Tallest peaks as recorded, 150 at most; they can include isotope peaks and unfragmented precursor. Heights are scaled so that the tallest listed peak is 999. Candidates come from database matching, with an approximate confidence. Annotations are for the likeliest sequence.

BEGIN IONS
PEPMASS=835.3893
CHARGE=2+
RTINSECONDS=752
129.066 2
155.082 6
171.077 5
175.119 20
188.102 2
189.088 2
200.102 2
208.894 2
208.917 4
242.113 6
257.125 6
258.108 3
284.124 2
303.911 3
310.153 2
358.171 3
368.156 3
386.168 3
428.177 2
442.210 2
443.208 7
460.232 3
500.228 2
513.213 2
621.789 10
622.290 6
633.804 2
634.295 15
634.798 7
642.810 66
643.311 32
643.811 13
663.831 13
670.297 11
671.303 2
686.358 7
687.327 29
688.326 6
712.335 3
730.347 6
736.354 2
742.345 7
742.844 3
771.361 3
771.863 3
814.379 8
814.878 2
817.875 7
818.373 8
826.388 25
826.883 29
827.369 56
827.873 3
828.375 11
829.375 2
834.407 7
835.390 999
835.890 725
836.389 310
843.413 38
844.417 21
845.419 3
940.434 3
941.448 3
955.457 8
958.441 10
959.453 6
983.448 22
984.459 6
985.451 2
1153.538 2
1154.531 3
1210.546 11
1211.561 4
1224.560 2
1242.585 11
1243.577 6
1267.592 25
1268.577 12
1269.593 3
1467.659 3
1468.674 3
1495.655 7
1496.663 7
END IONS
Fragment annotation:
- b2, 129.066
- int GP, 155.082
- int P[Oxidation]G, 171.077
- y1, 175.119
- b3, 200.102
- b4, 257.125
- int AGE, 258.108
- a5, 358.171
- b5-H2O, 368.156
- b5, 386.168
- y4-NH3, 443.208
- y4, 460.232
- y5-NH3, 500.228
- int P[Oxidation]GGPGM, 513.213
- y13-H2O++, 633.804
- y13-NH3++, 634.295
- y13-NH3++ isotope, 634.798
- y13++, 642.810
- y13++ isotope, 643.311
- y13++ 2nd isotope, 643.811
- y7-NH3, 670.297
- y7-NH3 isotope, 671.303
- y7, 687.327
- y7 isotope, 688.326
- b8, 712.335
- y16++, 771.361
- y16++ isotope, 771.863
- precursor-H2O++, 826.388
- precursor-NH3++, 826.883
- b9, 827.369
- b9 isotope, 828.375
- b9 2nd isotope, 829.375
- precursor++, 835.390
- precursor++ isotope, 835.890
- precursor++ 2nd isotope, 836.389
- y9, 843.413
- y9 isotope, 844.417
- y9 2nd isotope, 845.419
- y10-H2O, 940.434
- a11, 955.457
- y10, 958.441
- y10 isotope, 959.453
- b11, 983.448
- b11 isotope, 984.459
- b13, 1153.538
- y12-NH3, 1154.531
- b14, 1210.546
- y13-NH3, 1267.592
- a17, 1467.659
- a17 isotope, 1468.674
- b17, 1495.655
- b17 isotope, 1496.663
Likeliest peptide: GAAGEP[Oxidation]GRDGVP[Oxidation]GGPGMR
Estimated confidence: favoured

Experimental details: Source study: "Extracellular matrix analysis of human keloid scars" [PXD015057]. Sample organism: Homo sapiens. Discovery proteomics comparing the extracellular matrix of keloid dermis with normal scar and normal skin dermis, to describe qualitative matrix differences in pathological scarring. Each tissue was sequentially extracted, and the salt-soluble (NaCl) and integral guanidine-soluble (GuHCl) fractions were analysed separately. Experimental condition: material: dermis (de-epithelialized skin); extract: 4 M guanidine hydrochloride (integral ECM fraction). Proteins were cut into peptides with trypsin. The experiment used Q Exactive as its mass spectrometer.